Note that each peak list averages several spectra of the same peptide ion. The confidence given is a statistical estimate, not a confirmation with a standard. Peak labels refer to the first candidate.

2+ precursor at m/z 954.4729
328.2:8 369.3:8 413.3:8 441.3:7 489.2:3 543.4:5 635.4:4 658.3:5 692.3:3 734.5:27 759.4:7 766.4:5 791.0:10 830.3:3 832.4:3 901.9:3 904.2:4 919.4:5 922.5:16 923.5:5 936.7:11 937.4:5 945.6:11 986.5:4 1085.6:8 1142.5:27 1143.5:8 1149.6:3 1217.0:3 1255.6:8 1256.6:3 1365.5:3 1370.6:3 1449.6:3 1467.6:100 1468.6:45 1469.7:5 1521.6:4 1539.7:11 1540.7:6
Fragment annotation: 369.3 (y_3), 658.3 (y_6), 759.4 (y_7), 922.5 (y_8), 1085.6 (y_9), 1142.5 (y_10), 1255.6 (y_11), 1370.6 (y_12), 1467.6 (y_13), 734.5 (y_13²⁺), 791.0 (y_14²⁺), 328.2 (b_3), 441.3 (b_4), 766.4 (b_7), 986.5 (b_9), 1149.6 (b_10), 1539.7 (b_14), 1449.6 (y_13-H2O), 635.4 (b_6-H2O), 1521.6 (b_14-H2O), 413.3 (a_4), 945.6 (parent-H2O²⁺), 923.5 (y_8+i), 1143.5 (y_10+i), 1256.6 (y_11+i), 1468.6 (y_13+i), 1540.7 (b_14+i)
Candidates:
1) LVDIPDLGYYTDSSPPR, probability 99%
PTMs: none | Elemental formula: C86H130N20O29 | Matched intensity: 86% | Species: Schizosaccharomyces pombe | Residues the ladder does not order: L1-D3, D12-S14, P15-R17

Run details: The biological source of the sample is Schizosaccharomyces pombe. Fragmentation was carried out by CID. Fragment tolerance: 0.5 m/z.